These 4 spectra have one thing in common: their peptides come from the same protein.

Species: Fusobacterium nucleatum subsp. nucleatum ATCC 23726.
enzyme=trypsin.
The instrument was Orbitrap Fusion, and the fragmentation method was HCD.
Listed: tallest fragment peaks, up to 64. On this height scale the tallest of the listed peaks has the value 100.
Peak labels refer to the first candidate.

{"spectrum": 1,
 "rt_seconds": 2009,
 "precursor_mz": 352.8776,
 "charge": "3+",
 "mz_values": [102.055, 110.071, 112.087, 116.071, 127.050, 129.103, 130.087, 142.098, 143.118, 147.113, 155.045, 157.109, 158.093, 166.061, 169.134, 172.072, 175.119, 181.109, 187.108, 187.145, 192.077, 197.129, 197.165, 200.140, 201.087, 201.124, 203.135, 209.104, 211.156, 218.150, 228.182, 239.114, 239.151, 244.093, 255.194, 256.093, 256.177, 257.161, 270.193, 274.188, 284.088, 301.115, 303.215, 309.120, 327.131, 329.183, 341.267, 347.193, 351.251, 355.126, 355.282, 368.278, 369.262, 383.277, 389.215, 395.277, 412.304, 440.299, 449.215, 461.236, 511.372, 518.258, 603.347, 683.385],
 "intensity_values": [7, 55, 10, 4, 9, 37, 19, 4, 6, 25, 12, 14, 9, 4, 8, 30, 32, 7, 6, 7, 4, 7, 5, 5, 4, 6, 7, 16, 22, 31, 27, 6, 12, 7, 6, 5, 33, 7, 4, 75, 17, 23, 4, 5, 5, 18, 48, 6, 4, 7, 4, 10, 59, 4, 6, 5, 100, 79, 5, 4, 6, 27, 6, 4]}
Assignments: 412.304 a4+ | 440.299 b4+ | 369.262 b3+ | 341.267 a3+ | 129.103 y1-H2O+ | 256.177 b2+ | 218.150 y2+ | 228.182 a2+ | 518.258 y5+ | 147.113 y1+ | 301.115 internal-GNE | 130.087 y1-NH3+ | 329.183 y3-H2O+ | 239.151 b2-NH3+ | 112.087 imm. R-NH3 | 102.055 imm. E | 201.124 y2-NH3+ | 347.193 y3+ | 200.140 y2-H2O+ | 351.251 b3-H2O+ | 461.236 y4+
Call: RVLAVGNEAK - 99%

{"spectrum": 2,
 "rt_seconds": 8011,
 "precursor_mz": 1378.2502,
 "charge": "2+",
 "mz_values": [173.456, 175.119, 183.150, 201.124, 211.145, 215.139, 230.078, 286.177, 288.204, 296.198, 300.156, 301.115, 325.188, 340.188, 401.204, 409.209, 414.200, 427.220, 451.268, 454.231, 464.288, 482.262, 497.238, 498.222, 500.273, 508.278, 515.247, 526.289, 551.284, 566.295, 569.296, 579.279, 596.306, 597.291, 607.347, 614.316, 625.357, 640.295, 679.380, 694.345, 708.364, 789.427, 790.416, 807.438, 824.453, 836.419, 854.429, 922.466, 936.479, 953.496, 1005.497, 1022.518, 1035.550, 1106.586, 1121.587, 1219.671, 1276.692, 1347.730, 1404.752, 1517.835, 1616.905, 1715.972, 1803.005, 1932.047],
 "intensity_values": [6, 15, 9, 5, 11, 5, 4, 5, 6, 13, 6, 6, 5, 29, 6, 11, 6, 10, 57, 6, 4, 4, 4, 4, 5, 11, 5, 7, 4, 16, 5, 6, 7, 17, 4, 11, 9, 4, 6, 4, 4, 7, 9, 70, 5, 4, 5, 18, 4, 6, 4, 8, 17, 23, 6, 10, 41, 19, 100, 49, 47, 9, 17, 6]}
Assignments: 1404.752 y13+ | 807.438 y6+ | 451.268 y3+ | 1517.835 y14+ | 1616.905 y15+ | 1276.692 y11+ | 340.188 internal-PLE | 1106.586 y9+ | 1347.730 y12+ | 922.466 y7+ | 1803.005 y17+ | 1035.550 y8+ | 597.291 b6-NH3+ | 566.295 y4+ | 175.119 y1+ | 296.198 b3-H2O+ | 211.145 internal-PL | 614.316 b6+ | 427.220 internal-PLES | 1219.671 y10+ | 625.357 internal-PLESVV | 183.150 internal-PL-CO | 1715.972 y16+ | 790.416 y6-NH3+ | 1022.518 b10-H2O+ | 789.427 y6-H2O+ | 596.306 b6-H2O+ | 526.289 internal-PLESV | 288.204 y2+ | 414.200 internal-LADN | 454.231 internal-NPLE | 953.496 b9+ | 301.115 internal-ADN | 300.156 internal-LAD | 401.204 internal-TLAD | 1121.587 b11-H2O+ | 1932.047 y18+ | 679.380 y5+ | 500.273 b5+ | 824.453 b8+ | 325.188 internal-NPL | 215.139 internal-TL | 286.177 internal-TLA | 201.124 b2+ | 230.078 internal-DN | 482.262 b5-H2O+ | 694.345 b7-NH3+
Call: VTLADNPLESVVIGAGLALDQIDYLR - 99%

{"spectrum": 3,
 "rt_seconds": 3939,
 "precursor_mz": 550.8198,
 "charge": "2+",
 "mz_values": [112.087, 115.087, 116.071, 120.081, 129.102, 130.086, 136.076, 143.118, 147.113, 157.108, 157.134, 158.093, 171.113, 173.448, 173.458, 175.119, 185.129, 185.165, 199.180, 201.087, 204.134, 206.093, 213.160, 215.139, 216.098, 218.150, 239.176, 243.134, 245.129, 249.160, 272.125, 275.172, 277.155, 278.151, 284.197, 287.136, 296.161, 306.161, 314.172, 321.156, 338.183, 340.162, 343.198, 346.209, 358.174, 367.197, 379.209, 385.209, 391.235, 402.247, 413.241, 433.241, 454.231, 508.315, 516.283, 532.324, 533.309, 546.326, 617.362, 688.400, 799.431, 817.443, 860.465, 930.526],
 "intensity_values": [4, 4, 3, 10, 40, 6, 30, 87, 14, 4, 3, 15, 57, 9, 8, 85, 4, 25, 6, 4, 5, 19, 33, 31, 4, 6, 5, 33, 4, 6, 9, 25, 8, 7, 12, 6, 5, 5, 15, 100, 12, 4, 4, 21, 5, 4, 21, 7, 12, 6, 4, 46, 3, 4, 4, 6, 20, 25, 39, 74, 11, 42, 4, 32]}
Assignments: 143.118 a2+ | 688.400 y8+ | 171.113 b2+ | 433.241 y5+ | 817.443 y9+ | 129.102 y1-H2O+ | 617.362 y7+ | 243.134 internal-LE | 213.160 internal-VL | 930.526 y10+ | 215.139 internal-LE-CO | 275.172 y3+ | 546.326 y6+ | 185.165 internal-VL-CO | 346.209 y4+ | 314.172 internal-LEA | 147.113 y1+ | 284.197 b3+ | 799.431 y9-H2O+ | 272.125 internal-EAA | 385.209 internal-LEAA | 287.136 internal-SAGA | 130.086 y1-NH3+ | 218.150 y2+ | 296.161 internal-LEA-H2O | 185.129 internal-AI | 413.241 b4+ | 201.087 internal-EA | 216.098 internal-SAG | 343.198 internal-AAIS | 157.134 internal-AI-CO
Call: AVLEAAISAGAK - 99%

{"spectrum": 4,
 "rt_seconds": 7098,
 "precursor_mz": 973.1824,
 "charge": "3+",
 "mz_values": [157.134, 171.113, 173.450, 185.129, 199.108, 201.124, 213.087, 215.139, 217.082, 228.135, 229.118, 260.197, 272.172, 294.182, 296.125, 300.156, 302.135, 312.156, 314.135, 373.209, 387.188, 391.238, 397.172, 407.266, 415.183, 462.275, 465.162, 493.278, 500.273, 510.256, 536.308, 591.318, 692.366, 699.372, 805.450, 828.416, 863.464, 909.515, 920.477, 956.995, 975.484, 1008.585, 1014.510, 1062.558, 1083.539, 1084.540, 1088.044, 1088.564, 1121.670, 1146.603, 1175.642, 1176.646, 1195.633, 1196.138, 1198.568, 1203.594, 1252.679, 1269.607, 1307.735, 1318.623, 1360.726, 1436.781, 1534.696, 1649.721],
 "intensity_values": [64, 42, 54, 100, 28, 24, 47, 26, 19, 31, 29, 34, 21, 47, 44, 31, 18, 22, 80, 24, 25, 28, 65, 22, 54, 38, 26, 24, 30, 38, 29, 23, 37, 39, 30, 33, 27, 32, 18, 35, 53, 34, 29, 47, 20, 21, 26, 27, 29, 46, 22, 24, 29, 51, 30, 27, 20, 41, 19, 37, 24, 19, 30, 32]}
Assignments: 314.135 b3+ | 397.172 b4-H2O+ | 415.183 b4+ | 1196.138 y22++ iso1 | 296.125 b3-H2O+ | 171.113 a2+ | 1269.607 y11+ | 510.256 b5-H2O+ | 462.275 y4+ | 692.366 y6+ | 260.197 y2+ | 300.156 internal-IAD | 805.450 y7+ | 1198.568 y10+ | 1195.633 y22++ | 391.238 y3+ | 199.108 b2+ | 465.162 internal-ADYD | 387.188 a4+ | 591.318 y5+ | 1084.540 y9+ iso1 | 1083.539 y9+ | 1436.781 b14+ | 920.477 y8+ | 302.135 internal-TEA
Call: TPDTIVAVRPLSEGVIADYDITEAMIK - 99%

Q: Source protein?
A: Cell shape-determining protein MreB (ppx2, D5RB70).

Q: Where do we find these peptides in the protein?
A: RVLAVGNEAK (47-56), TPDTIVAVRPLSEGVIADYDITEAMIK (62-88), AVLEAAISAGAK (120-131), VTLADNPLESVVIGAGLALDQIDYLR (310-335).

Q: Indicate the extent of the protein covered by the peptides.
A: 75 of 342 residues (22%).